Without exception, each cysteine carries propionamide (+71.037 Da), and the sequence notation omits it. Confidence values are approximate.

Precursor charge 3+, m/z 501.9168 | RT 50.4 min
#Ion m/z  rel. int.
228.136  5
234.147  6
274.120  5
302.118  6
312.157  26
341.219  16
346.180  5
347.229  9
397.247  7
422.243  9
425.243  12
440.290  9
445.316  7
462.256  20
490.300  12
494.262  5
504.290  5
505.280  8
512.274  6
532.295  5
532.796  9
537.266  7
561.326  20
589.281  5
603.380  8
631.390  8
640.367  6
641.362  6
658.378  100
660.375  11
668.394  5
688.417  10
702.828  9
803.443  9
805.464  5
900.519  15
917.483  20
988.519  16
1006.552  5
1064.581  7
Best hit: VDDWANDGWGLKK
Reliability: 99%
Modifications: none
Error: +8.8 ppm
Bonds covered: 7 of 12
Source protein: Calnexin (CANX, P27824)
Residues: 447-459
Taxon: Homo sapiens
Precursor neutral mass: 1502.729 Da
Peptide ends: one end was not made by the enzyme
Order not shown by the fragments: D2-W4, G10-K13
Matched peaks: 445.316 = y4; 631.390 = y5; 688.417 = y6; 702.828 = y12++; 803.443 = y7; 917.483 = y8; 988.519 = y9

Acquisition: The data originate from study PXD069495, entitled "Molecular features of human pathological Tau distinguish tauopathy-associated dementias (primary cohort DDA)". The sample material stems from Homo sapiens. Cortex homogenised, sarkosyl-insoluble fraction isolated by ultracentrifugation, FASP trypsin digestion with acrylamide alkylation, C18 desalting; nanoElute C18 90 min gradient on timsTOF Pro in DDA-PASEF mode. Sample conditions: material: cerebral cortex; clinical group: Alzheimer disease; extract: sarkosyl-insoluble fraction. Protein cleavage by trypsin. The data come from timsTOF Pro.